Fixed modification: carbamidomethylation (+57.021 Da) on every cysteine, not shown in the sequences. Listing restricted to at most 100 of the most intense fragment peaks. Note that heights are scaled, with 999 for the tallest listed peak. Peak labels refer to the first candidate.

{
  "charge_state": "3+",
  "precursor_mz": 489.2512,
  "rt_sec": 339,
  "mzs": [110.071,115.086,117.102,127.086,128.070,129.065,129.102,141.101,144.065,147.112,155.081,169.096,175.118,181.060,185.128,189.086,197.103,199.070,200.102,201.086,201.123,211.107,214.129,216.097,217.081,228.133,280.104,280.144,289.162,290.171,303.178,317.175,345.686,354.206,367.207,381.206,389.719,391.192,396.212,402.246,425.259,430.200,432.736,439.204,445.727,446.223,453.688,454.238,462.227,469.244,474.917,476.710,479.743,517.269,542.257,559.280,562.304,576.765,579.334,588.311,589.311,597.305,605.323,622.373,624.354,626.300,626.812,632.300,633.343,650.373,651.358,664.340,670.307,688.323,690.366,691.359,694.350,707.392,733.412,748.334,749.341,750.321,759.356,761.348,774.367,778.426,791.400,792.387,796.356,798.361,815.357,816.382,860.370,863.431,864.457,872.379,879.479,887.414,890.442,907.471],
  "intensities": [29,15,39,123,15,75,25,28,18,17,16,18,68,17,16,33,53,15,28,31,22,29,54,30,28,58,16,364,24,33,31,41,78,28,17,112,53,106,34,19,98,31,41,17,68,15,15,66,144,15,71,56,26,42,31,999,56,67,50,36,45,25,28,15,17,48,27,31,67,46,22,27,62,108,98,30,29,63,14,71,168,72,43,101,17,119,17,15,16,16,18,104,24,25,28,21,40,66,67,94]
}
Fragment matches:
175.118 y(1)+
391.192 y(3)+
462.227 y(4)+
559.280 y(5)+
280.144 y(5)++
688.323 y(6)+
759.356 y(7)+
816.382 y(8)+
887.414 y(9)+
626.812 y(12)++
214.129 b(2)+
579.334 b(5)+
290.171 b(5)++
650.373 b(6)+
707.392 b(7)+
778.426 b(8)+
389.719 b(8)++
907.471 b(9)+
454.238 b(9)++
542.257 y(5)-NH3+
670.307 y(6)-H2O+
197.103 b(2)-NH3+
562.304 b(5)-NH3+
633.343 b(6)-NH3+
317.175 b(6)-NH3++
690.366 b(7)-NH3+
345.686 b(7)-NH3++
381.206 b(8)-NH3++
890.442 b(9)-NH3+
445.727 b(9)-NH3++
622.373 a(6)+
879.479 a(9)+
129.065 AG internal
141.101 PA-CO internal
169.096 PA internal
189.086 SE-CO internal
199.070 SE-H2O internal
200.102 AGA internal
201.086 AE internal
217.081 SE internal
Match: GRPPK(carb)AGAEPASER, probability 0.85
PTMs: carbamylation on K5
Monoisotopic mass: 1464.7433 Da
Matched intensity: 64%
Cleavages seen: 9 of 13
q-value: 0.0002
Precursor neutral mass: 1464.732 Da

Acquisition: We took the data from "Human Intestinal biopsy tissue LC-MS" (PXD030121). Derived from Homo sapiens. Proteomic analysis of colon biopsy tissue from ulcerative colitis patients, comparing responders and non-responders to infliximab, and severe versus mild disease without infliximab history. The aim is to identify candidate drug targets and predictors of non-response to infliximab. Sample details: material: colon biopsy tissue; clinical group: severe ulcerative colitis; treatment: none (no infliximab history). The peptides come from proteins digested with trypsin. How were the spectra acquired? On Orbitrap Exploris 480, using HCD.